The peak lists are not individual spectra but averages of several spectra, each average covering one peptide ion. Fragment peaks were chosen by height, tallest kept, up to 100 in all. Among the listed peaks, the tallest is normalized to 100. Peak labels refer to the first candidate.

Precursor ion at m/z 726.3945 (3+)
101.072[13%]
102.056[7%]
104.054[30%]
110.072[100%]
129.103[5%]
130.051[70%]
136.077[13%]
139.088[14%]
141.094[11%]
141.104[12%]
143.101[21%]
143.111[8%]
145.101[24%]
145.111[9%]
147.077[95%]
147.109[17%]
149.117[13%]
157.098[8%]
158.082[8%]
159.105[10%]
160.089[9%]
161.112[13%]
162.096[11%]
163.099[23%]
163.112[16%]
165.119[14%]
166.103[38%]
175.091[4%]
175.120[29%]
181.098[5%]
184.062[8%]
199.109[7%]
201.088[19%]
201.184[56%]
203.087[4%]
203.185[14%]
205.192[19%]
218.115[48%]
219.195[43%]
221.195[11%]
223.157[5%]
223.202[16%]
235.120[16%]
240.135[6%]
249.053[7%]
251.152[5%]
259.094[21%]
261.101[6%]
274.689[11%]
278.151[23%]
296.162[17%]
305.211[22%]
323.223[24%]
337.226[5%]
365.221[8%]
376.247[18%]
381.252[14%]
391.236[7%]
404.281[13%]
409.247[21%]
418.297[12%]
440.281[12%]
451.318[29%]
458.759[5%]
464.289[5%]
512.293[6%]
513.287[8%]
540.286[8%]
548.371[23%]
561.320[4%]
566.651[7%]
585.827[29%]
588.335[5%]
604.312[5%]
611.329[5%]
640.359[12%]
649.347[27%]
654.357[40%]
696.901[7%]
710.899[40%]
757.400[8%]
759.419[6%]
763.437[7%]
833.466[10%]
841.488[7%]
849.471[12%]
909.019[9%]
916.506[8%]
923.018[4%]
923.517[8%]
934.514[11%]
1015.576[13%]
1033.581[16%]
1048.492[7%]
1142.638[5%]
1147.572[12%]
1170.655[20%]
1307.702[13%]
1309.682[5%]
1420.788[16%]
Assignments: 147.08 is y1 +Q | 218.12 is y2 +A | 757.40 is y7 | 376.25 is b1 +(+304.21)-A | 649.35 is b4 +TGD | 833.47 is b6 +IA | 934.51 is b7 +T | 1033.58 is b8 +V | 1170.66 is b9 +H | 585.83 is b9++ | 1307.70 is b10 +H | 654.36 is b10++ | 1420.79 is b11 +L | 710.90 is b11++ | 759.42 is b12++ +P | 130.05 is y1-NH3 | 201.09 is y2-NH3 | 916.51 is b7-H2O | 1015.58 is b8-H2O | 849.47 is b14-H2O++ | 1142.64 is a9 | 278.15 is PPT-H2O internal | 296.16 is PPT internal | 409.25 is LPPT internal | 540.29 is PPTLM internal | 611.33 is PPTLMA internal | 101.07 is imm. Q | 104.05 is imm. M | 110.07 is imm. H | 305.21 is whole tag
Assignment: (+304.21)-ATGDIATVHHLPPTLMAQ
How sure: 0.99
Other contenders: none found
Chemical formula: C89[13C]7H157N26[15N]O28S

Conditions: The origin of the sample is Escherichia coli. Fragmentation technique: HCD.